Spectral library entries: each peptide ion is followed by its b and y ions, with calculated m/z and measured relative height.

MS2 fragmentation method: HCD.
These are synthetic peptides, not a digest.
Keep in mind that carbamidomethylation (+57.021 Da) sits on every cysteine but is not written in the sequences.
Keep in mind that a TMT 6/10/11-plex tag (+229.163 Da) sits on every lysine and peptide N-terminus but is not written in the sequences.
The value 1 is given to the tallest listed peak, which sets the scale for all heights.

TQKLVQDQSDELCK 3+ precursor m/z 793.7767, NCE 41
331.218[0.230] [b1]
376.276[0.560] [y1]
408.771[0.530] [b3²⁺]
459.276[0.220] [b2]
465.313[0.690] [b4²⁺]
514.847[0.430] [b5²⁺]
536.306[0.740] [y2]
578.876[0.270] [b6²⁺]
636.390[1.000] [b7²⁺]
649.390[0.380] [y3]
700.419[0.160] [b8²⁺]
743.935[0.050] [b9²⁺]
778.433[0.390] [y4]
801.449[0.350] [b10²⁺]
816.534[0.220] [b3]
865.970[0.150] [b11²⁺]
893.460[0.200] [y5]
929.618[0.210] [b4]
980.492[0.290] [y6]
1025.056[0.030] [y13²⁺]
1028.687[0.140] [b5]
1108.551[0.220] [y7]
1156.745[0.060] [b6]
1223.578[0.170] [y8]
1271.772[0.160] [b7]
1351.636[0.080] [y9]
1450.704[0.070] [y10]
1601.890[0.040] [b10]

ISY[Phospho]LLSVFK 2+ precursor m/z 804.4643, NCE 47
343.254[1.000] [b1]
376.276[0.550] [y1]
430.286[0.820] [b2]
523.344[0.470] [y2]
622.413[0.100] [y3]
673.316[0.360] [b3]
709.445[0.160] [y4]
786.400[0.270] [b4]
822.529[0.040] [y5]
899.484[0.110] [b5]
935.613[0.040] [y6]

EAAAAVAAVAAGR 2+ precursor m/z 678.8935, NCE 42
175.119[0.500] [y1]
232.140[0.130] [y2]
303.178[0.120] [y3]
357.716[0.020] [y8²⁺]
359.213[0.810] [b1]
374.215[0.200] [y4]
430.250[0.540] [b2]
473.283[0.200] [y5]
501.287[0.460] [b3]
544.320[0.180] [y6]
572.324[0.530] [b4]
615.357[0.260] [y7]
643.361[1.000] [b5]
714.426[0.170] [y8]
742.430[0.440] [b6]
785.463[0.170] [y9]
813.467[0.360] [b7]
856.500[0.200] [y10]
884.504[0.300] [b8]
927.537[0.210] [y11]
983.572[0.040] [b9]
998.574[0.340] [y12]
1054.609[0.020] [b10]

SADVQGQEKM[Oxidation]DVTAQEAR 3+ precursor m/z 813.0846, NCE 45
175.119[0.320] [y1]
246.156[0.400] [y2]
317.202[0.190] [b1]
375.199[0.040] [y3]
388.239[0.110] [b2]
503.266[1.000] [b3]
574.294[0.150] [y5]
602.335[0.220] [b4]
675.342[0.070] [y6]
701.391[0.040] [b9²⁺]
730.393[0.220] [b5]
774.410[0.340] [y7]
787.415[0.090] [b6]
889.437[0.100] [y8]
915.473[0.110] [b7]
1044.516[0.090] [b8]

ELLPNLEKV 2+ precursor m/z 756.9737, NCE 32
359.213[0.450] [b1]
464.787[0.050] [y6²⁺]
472.297[0.680] [b2]
475.344[0.240] [y2]
521.329[0.010] [y7²⁺]
585.381[1.000] [b3]
604.387[0.090] [y3]
682.434[0.010] [b4]
698.434[0.240] [b8²⁺]
717.471[0.060] [y4]
796.477[0.040] [b5]
831.514[0.040] [y5]
909.561[0.030] [b6]
928.567[0.700] [y6]
1038.603[0.050] [b7]
1041.651[0.110] [y7]
1154.735[0.070] [y8]

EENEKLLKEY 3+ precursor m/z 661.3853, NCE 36
359.213[0.500] [b1]
488.255[0.440] [b2]
544.803[0.650] [b5²⁺]
601.345[1.000] [b6²⁺]
602.298[0.220] [b3]
626.407[0.460] [y6²⁺]
657.887[0.620] [b7²⁺]
668.382[0.780] [y3]
690.929[0.170] [y7²⁺]
731.341[0.580] [b4]
747.950[0.360] [y8²⁺]
781.466[0.630] [y4]
812.472[0.480] [y9²⁺]
894.550[0.500] [y5]
1088.599[0.120] [b5]
1201.683[0.100] [b6]
1314.767[0.130] [b7]

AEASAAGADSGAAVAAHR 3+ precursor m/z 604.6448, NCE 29
175.119[0.150] [y1]
227.630[0.020] [y4²⁺]
277.164[0.070] [y5²⁺]
301.207[0.020] [b1]
312.178[0.120] [y2]
312.682[0.100] [y6²⁺]
348.201[0.100] [y7²⁺]
376.712[0.110] [y8²⁺]
383.215[0.250] [y3]
420.228[0.230] [y9²⁺]
454.252[0.730] [y4]
477.741[0.140] [y10²⁺]
501.287[0.090] [b3]
513.260[0.070] [y11²⁺]
541.771[0.150] [y12²⁺]
553.320[0.610] [y5]
577.289[0.060] [y13²⁺]
588.319[0.280] [b4]
612.808[0.010] [y14²⁺]
624.358[0.840] [y6]
659.356[1.000] [b5]
695.395[0.370] [y7]
730.393[0.770] [b6]
752.416[0.780] [y8]
787.415[0.720] [b7]
819.408[0.030] [b17²⁺]
839.448[0.540] [y9]
858.452[0.330] [b8]
954.475[0.600] [y10]
973.479[0.300] [b9]
1025.512[0.100] [y11]
1060.511[0.070] [b10]
1082.534[0.210] [y12]
1117.532[0.080] [b11]
1153.571[0.040] [y13]
1188.569[0.060] [b12]
1259.607[0.060] [b13]

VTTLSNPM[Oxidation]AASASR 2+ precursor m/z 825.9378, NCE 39
175.119[0.480] [y1]
262.151[0.100] [y2]
329.239[1.000] [b1]
333.188[0.190] [y3]
420.220[0.110] [y4]
430.286[0.450] [b2]
491.257[0.130] [y5]
531.334[0.570] [b3]
562.294[0.270] [y6]
644.418[0.530] [b4]
731.450[0.590] [b5]
845.493[0.910] [b6]
942.546[0.060] [b7]
1007.457[0.050] [y10]
1322.637[0.040] [y13]

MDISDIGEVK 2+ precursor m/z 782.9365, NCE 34
361.211[0.260] [b1]
376.276[0.550] [y1]
475.344[0.350] [y2]
476.238[0.880] [b2]
589.322[0.290] [b3]
604.387[0.080] [y3]
661.408[0.420] [y4]
676.354[0.110] [b4]
774.492[0.650] [y5]
791.381[1.000] [b5]
889.519[0.110] [y6]
904.465[0.220] [b6]
961.486[0.110] [b7]
976.551[0.260] [y7]
1089.635[0.320] [y8]
1090.529[0.320] [b8]
1189.597[0.150] [b9]
1204.662[0.160] [y9]

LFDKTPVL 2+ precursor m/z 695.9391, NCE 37
132.102[0.010] [y1]
231.170[0.180] [y2]
328.223[0.180] [y3]
343.254[0.690] [b1]
429.271[0.050] [y4]
481.807[0.370] [b4²⁺]
490.323[0.210] [b2]
532.331[0.890] [b5²⁺]
580.858[0.110] [b6²⁺]
605.350[1.000] [b3]
630.392[0.700] [b7²⁺]
786.529[0.390] [y5]
901.556[0.090] [y6]
962.608[0.060] [b4]
1048.624[0.200] [y7]
1063.655[0.060] [b5]

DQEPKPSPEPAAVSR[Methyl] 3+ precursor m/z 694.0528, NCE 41
189.135[0.600] [y1]
276.167[0.080] [y2]
307.685[0.030] [y6²⁺]
345.197[0.610] [b1]
375.235[0.060] [y3]
446.272[0.090] [y4]
473.256[0.430] [b2]
517.309[0.060] [y5]
528.808[1.000] [b5²⁺]
577.335[0.060] [b6²⁺]
602.298[0.870] [b3]
614.362[0.960] [y6]
620.851[0.360] [b7²⁺]
691.404[0.050] [y11²⁺]
699.351[0.130] [b4]
733.898[0.730] [b9²⁺]
739.930[0.510] [y12²⁺]
743.405[0.050] [y7]
782.425[0.110] [b10²⁺]
804.451[0.090] [y13²⁺]
817.943[0.280] [b11²⁺]
840.457[0.430] [y8]
853.462[0.240] [b12²⁺]
868.481[0.100] [y14²⁺]
902.996[0.040] [b13²⁺]
927.489[0.160] [y9]
1024.542[0.960] [y10]
1056.609[0.060] [b5]
1381.800[0.020] [y11]
1478.853[0.050] [y12]